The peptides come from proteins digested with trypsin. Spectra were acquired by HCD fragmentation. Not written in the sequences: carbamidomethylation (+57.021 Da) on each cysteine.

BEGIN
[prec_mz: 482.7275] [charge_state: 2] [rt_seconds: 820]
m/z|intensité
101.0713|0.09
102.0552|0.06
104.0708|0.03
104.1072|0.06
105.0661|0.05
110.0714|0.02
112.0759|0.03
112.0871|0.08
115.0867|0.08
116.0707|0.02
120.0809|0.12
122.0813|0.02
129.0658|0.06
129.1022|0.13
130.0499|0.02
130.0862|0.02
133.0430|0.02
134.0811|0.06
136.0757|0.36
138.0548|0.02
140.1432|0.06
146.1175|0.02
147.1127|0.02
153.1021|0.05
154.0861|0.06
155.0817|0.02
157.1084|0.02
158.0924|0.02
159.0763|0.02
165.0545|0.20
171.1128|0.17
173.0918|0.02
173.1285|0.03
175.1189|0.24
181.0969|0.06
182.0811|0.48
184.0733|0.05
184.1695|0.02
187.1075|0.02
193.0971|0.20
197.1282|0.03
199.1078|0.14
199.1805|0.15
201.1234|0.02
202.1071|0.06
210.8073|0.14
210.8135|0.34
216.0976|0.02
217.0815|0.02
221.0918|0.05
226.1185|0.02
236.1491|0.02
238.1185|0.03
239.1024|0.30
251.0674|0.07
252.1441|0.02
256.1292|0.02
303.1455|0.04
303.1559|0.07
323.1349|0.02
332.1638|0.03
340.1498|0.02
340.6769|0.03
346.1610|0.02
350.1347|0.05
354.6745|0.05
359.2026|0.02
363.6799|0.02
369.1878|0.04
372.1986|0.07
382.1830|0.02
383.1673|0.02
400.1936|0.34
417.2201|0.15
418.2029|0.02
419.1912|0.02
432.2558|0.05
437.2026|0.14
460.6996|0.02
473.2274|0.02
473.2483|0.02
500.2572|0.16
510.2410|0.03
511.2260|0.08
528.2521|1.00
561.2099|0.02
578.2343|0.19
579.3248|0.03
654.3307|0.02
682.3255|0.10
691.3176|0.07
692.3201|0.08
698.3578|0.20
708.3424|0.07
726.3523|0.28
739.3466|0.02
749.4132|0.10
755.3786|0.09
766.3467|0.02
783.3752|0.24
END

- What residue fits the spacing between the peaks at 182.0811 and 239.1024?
  The difference is 57.0213, which corresponds to glycine (G), residue mass 57.0215.

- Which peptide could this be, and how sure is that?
  RNEQPTGY
How sure: 98%

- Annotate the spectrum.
  101.0713: Q immonium | 102.0552: E immonium | 112.0871: R-NH3 immonium | 136.0757: Y immonium | 159.0763: internal TG | 171.1128: internal PT-CO | 181.0969: internal PT-H2O | 182.0811: y1 | 199.1078: internal PT | 221.0918: y2-H2O | 226.1185: internal QP | 238.1185: internal PTG-H2O | 239.1024: y2 | 256.1292: internal PTG | 340.1498: y3 | 354.6745: b6-H2O^2 | 363.6799: b6^2 | 372.1986: a3 | 382.1830: b3-H2O | 383.1673: b3-NH3 | 400.1936: b3 | 419.1912: y4-H2O | 437.2026: y4 | 500.2572: a4 | 510.2410: b4-H2O | 511.2260: b4-NH3 | 528.2521: b4 | 698.3578: a6 | 708.3424: b6-H2O | 726.3523: b6 | 755.3786: a7 | 766.3467: b7-NH3 | 783.3752: b7